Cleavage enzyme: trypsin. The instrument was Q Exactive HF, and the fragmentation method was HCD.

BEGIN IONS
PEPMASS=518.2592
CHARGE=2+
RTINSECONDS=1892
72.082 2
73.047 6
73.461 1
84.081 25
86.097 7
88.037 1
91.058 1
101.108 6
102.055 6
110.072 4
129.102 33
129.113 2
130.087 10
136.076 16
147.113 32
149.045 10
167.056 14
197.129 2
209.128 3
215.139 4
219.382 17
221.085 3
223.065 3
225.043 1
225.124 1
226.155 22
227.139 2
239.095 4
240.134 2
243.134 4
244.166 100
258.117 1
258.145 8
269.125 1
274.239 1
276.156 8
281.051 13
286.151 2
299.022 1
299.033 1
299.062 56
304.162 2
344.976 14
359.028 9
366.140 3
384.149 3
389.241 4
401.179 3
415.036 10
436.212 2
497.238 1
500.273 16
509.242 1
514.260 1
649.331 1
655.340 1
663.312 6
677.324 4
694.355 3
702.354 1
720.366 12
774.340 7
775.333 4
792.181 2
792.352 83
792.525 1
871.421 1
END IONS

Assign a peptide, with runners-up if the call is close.
ERDLYDPK, probability 99%

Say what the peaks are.
84.081 is imm. K-NH3, 86.097 is imm. L/I, 101.108 is imm. K, 102.055 is a1, 129.102 is y1-H2O, 129.113 is imm. R, 130.087 is y1-NH3, 136.076 is imm. Y, 147.113 is y1, 226.155 is y2-H2O, 227.139 is y2-NH3, 244.166 is y2, 269.125 is b2-NH3, 286.151 is b2, 384.149 is b3-NH3, 401.179 is b3, 497.238 is b4-NH3, 514.260 is b4, 649.331 is a5, 677.324 is b5, 774.340 is b6-H2O, 775.333 is b6-NH3, 792.352 is b6

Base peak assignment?
The peak at m/z 244.166 belongs to y2, i.e. the last 2 residues (PK), charge 1+.

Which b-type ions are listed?
b2, b3, b4, b5 and b6.